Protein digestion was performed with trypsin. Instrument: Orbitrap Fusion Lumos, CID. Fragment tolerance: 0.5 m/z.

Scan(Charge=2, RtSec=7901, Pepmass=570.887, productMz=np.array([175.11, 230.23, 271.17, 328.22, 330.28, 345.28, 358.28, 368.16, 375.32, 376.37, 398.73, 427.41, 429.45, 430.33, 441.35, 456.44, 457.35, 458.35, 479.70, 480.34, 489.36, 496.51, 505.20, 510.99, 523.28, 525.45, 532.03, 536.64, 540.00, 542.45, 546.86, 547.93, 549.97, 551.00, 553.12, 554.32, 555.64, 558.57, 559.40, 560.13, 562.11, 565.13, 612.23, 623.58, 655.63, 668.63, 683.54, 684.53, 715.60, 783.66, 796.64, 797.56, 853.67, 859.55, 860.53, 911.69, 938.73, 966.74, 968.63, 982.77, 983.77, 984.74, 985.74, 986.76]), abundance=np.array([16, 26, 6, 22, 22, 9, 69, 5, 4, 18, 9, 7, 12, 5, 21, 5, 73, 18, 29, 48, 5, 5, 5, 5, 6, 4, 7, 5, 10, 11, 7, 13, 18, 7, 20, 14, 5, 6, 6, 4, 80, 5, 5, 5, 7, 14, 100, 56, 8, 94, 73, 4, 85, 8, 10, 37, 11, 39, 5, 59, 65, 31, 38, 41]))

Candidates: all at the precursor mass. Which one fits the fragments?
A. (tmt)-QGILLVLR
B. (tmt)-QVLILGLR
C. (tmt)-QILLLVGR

The answer is B. Count of matched b and y ions: 5 for A, 9 for B and 4 for C.

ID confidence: 99%
Fragment ions:
175.11,y_1
271.17,y_2-NH3
328.22,y_3-NH3
330.28,a_1
345.28,y_3
358.28,b_1
429.45,a_2
441.35,y_4-NH3
457.35,b_2
458.35,y_4
542.45,a_3
562.11,precursor-H2O++
655.63,a_4
683.54,b_4
684.53,y_6
783.66,y_7
796.64,b_5
797.56,b_5 M+1
853.67,b_6
938.73,a_7
966.74,b_7